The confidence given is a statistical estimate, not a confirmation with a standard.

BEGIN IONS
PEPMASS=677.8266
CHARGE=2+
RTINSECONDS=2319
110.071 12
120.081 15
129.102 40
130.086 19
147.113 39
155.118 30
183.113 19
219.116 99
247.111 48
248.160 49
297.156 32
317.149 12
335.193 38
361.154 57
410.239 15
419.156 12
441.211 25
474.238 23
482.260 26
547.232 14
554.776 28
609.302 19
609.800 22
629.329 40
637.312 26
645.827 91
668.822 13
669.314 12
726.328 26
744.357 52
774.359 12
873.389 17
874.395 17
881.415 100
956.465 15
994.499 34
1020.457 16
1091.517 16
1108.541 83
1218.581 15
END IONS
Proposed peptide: M(+15.99)VNLHDFFSTK 0.99
Chemical formula: C61H91N15O18S
Theoretical neutral mass: 1353.6387 Da
Precursor error: -0.1 ppm
Share of listed intensity explained: 88%
Backbone bonds with an ion: 9 of 10
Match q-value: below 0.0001
Measured neutral mass: 1353.639 Da
Ion assignments:
881.42 y7
219.12 a2
645.83 precursor-CH4SO^2+
1108.54 y9
361.15 b3
744.36 y6
248.16 y2
247.11 b2
129.10 y1-H2O
629.33 y5
147.11 y1
335.19 y3
994.50 y8
297.16 b3-CH4SO
554.78 y9^2+
482.26 y4
726.33 b6
441.21 y7^2+
474.24 b4
130.09 y1-NH3
183.11 b2-CH4SO
874.40 b7 M+1
873.39 b7
1020.46 b8
1091.52 y9-NH3
120.08 F immonium
956.47 b8-CH4SO
410.24 b4-CH4SO
547.23 HDFF internal
668.82 precursor-H2O^2+
669.31 precursor-NH3^2+
110.07 H immonium

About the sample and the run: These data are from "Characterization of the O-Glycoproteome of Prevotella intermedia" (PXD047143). Sample organism: Prevotella intermedia ATCC 25611 = DSM 20706. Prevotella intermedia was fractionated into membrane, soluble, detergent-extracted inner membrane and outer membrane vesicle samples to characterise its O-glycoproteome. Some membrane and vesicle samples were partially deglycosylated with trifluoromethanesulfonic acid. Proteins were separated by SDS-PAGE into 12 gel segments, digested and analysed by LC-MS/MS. The peptides come from proteins digested with trypsin. Recorded on Orbitrap Fusion Lumos.